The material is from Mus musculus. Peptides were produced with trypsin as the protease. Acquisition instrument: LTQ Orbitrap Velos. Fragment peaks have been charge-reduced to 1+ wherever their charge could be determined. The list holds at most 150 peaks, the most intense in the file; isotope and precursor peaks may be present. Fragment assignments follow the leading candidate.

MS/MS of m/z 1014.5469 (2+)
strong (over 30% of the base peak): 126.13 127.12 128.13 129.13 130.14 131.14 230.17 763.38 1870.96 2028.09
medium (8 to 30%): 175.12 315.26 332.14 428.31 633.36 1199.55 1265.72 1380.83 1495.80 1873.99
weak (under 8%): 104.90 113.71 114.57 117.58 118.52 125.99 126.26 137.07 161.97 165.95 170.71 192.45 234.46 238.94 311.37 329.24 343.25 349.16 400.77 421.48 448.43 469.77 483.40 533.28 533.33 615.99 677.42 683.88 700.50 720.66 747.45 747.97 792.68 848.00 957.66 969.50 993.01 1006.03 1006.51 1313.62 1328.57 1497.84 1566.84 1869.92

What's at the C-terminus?
R = arginine.

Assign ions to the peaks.
126.13 reporter ion, 127.12 reporter ion, 128.13 reporter ion, 129.13 reporter ion, 130.14 reporter ion, 131.14 reporter ion, 175.12 y1, 230.17 whole tag, 315.26 a1, 332.14 y2-NH3, 343.25 b1, 349.16 y2, 533.28 y4, 633.36 b7²⁺, 683.88 b8²⁺, 700.50 b2, 763.38 y6, 1006.03 parent-NH3²⁺, 1199.55 y10, 1265.72 b7, 1328.57 y11, 1495.80 b9, 1566.84 b10, 2028.09 parent

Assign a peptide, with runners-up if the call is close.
{"(tmt)-IK(tmt)ETYGDTEAIC(pam)R": "confident"}

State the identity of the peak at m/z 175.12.
You are looking at y1 at m/z 175.12, which corresponds to the last residue (R), charge 1+.